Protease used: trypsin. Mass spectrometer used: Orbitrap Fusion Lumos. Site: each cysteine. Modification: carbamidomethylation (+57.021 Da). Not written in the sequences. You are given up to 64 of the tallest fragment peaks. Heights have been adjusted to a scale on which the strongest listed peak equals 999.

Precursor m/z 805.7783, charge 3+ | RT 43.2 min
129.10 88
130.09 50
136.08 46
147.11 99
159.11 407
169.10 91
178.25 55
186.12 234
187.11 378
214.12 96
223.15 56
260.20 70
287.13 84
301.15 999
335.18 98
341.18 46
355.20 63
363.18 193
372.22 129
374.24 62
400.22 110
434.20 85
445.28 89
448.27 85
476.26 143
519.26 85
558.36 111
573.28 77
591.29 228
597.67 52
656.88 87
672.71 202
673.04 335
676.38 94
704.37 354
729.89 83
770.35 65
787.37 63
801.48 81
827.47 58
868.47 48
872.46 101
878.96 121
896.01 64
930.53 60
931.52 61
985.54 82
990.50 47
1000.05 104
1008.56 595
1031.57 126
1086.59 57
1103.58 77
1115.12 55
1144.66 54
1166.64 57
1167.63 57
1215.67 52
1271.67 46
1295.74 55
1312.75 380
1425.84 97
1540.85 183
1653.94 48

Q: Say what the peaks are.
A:
301.15 → b3
1008.56 → y19(2+)
159.11 → a2
1312.75 → y12
187.11 → b2
186.12 → internal VN-CO
591.29 → internal PGAHID
363.18 → internal PGAH
1540.85 → y14
476.26 → internal PGAHI
372.22 → a4
1031.57 → y9
558.36 → y5
400.22 → b4
1000.05 → y19-NH3(2+)
147.11 → y1
1425.84 → y13
214.12 → internal VN
169.10 → b2-H2O
445.28 → y4
129.10 → y1-H2O
656.88 → y12(2+)
801.48 → y7
1103.58 → b11
260.20 → y2
896.01 → y16(2+)
374.24 → y3
931.52 → y17(2+)
930.53 → y8
827.47 → y15(2+)
1115.12 → y21(2+)
1144.66 → y10
130.09 → y1-NH3
1653.94 → y15
990.50 → b10
1271.67 → b13

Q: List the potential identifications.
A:
1. SVNVPGAHIDLPALTEKDIANIK, 99%